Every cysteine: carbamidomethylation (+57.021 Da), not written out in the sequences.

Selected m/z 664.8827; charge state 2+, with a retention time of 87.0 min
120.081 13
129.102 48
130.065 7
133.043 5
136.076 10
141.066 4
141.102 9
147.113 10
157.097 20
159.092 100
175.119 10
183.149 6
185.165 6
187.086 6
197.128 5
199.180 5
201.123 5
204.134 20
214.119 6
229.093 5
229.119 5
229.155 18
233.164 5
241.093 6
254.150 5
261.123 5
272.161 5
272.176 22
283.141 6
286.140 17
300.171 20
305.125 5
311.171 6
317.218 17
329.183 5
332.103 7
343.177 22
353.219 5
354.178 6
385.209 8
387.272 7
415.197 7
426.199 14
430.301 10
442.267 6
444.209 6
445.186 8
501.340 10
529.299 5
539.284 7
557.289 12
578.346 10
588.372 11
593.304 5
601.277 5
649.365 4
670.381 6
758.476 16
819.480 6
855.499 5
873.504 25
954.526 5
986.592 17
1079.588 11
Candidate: (carb)-IWIDGLSALLGK
Confidence: 0.99
Modified residues: carbamylation on the N-terminus
Molecular formula: C62H101N15O17
Monoisotopic mass: 1327.7500 Da
Error: +0.6 ppm
Explained intensity: 59%
Source protein: Engulfment and cell motility protein 2 (ELMO2, Q96JJ3)
Species: Homo sapiens
Order not fixed by the main ion series: G5-L6
Fragment annotation:
m/z 129.102: a1
m/z 147.113: y1
m/z 157.097: b1
m/z 159.092: Imm-W
m/z 201.123: LS internal
m/z 204.134: y2
m/z 229.119: ID internal
m/z 254.150: LSA-H2O internal
m/z 272.161: LSA internal
m/z 272.176: WI-CO internal
m/z 286.140: IDG internal
m/z 300.171: WI internal
m/z 317.218: y3
m/z 329.183: GLSA internal
m/z 343.177: b2
m/z 415.197: WID internal
m/z 430.301: y4
m/z 501.340: y5
m/z 588.372: y6
m/z 758.476: y8
m/z 855.499: y9-H2O
m/z 873.504: y9
m/z 986.592: y10

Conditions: Species: Homo sapiens. Sample conditions: clinical group: histologically normal; time: adult; material: monocytes; extract: basic reversed-phase peptide fractionation; method: basic reversed-phase fractionation, LTQ Orbitrap Elite; fraction: 06. Fragmentation by HCD.